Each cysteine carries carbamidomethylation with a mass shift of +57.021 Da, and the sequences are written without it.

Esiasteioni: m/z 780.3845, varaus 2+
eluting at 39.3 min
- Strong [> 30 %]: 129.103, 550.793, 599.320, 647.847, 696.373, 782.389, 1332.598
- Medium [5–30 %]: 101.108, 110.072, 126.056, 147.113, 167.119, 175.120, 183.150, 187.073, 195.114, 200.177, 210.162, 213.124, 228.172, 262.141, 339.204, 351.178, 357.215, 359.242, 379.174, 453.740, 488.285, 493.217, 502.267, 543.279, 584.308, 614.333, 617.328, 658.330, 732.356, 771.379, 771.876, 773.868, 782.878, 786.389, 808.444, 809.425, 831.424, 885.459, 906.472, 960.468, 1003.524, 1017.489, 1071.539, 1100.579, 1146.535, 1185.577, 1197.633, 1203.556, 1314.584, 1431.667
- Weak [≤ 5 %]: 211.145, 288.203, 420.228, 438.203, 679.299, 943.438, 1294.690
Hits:
1. KVEGEGEVDEEAIR [confident]
Mods: none
Monoisotopic mass: 1558.7475 Da
Matched intensity: 34%
Cleavages seen: 13 of 13
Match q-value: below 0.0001
Species: Candida albicans
Measured neutral mass: 1558.754 Da
Annotation: y(5)-H2O = 599.32, y(12) = 1332.60, y(11) = 1203.56, y(9) = 1017.49, y(1) = 175.12, y(5) = 617.33, y(13) = 1431.67, precursor-NH3++ = 771.88, y(6) = 732.36, y(7) = 831.42, b(2) = 228.17, b(3) = 357.22, a(1) = 101.11, y(4) = 488.29, y(3) = 359.24, precursor-H2O++ = 771.38, y(12)-H2O = 1314.58, b(3)-H2O = 339.20, y(10) = 1146.54, y(8) = 960.47, b(2)-H2O = 210.16, b(5) = 543.28, a(2) = 200.18, b(2)-NH3 = 211.15, y(2) = 288.20, b(9) = 943.44

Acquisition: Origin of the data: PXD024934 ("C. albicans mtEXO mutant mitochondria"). The sample was taken from Candida albicans. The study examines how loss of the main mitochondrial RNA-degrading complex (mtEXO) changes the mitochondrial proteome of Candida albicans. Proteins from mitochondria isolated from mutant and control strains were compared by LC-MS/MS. Sample conditions: material: isolated mitochondria; extract: FASP trypsin digest. Peptides were generated by digestion with trypsin. Instrument and fragmentation method: LTQ Orbitrap Elite, HCD.